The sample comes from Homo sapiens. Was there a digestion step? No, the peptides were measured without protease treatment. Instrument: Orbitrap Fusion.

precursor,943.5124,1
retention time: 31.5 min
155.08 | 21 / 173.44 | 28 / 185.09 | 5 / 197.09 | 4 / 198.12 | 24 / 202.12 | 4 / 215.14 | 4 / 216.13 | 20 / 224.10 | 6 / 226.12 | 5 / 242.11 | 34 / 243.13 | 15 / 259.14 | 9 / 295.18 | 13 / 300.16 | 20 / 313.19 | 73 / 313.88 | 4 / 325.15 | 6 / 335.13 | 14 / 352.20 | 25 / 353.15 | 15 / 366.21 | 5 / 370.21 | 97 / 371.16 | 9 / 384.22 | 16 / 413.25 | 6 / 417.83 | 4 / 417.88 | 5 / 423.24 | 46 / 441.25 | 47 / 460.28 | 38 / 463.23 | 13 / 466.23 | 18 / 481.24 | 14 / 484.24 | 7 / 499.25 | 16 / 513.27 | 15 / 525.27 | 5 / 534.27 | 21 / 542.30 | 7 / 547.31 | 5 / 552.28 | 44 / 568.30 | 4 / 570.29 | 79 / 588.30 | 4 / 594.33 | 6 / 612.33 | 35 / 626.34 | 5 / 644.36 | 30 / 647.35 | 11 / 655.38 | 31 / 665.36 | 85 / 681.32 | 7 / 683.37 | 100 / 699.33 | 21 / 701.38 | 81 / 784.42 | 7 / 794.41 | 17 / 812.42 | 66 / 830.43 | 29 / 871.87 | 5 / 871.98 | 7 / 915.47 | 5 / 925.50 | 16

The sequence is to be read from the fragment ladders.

Neutral precursor mass: 942.505 Da, from m/z 943.5124 at charge 1+.

y ions: C-terminus first, starting mass water plus a proton (19.018):
y? 460.28: +441.26 = a gap, left open
y? 547.31: +87.03 = S
y? 644.36: +97.05 = P
y? 701.38: +57.02 = G
y? 830.43: +129.05 = E
From the last y ion to the whole peptide (MH+): 113.08 = L/I

b series (read from the N-terminus; start 1.007, a proton):
b2 243.13: +242.12 = a gap (could be E + L/I, or K + N, in either order)
b3 300.16: +57.03 = G
b5 484.24: +184.08 = a gap (could be P + S, in either order)
b6 612.33: +128.09 = K
b7 683.37: +71.04 = A
b8 812.42: +129.05 = E
From the last b ion to the whole peptide (MH+, less water): 113.08 = L/I

It matches IEGPSKAEI, which is 942.502 Da by calculation. The masses do not tell L from I, so that choice is not read from the ladders.

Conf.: confident, 99%
Peak assignments:
b7 683.37
internal GPSK 370.21
b7-H2O 665.36
y7 701.38
internal PSK 313.19
b8 812.42
y4 460.28
b6 612.33
internal GPS 242.11
a7 655.38
y6 644.36
y8 830.43
internal SK-H2O 198.12
internal GP 155.08
internal SK 216.13
b3 300.16
b5-H2O 466.23
b8-H2O 794.41
internal PSKA 384.22
p-H2O 925.50
b2 243.13
internal PSKAE 513.27
internal PSK-H2O 295.18
internal EGPS 371.16
b5 484.24
a8 784.42
b6-H2O 594.33
internal GPS-H2O 224.10
internal PS 185.09
y5 547.31
a2 215.14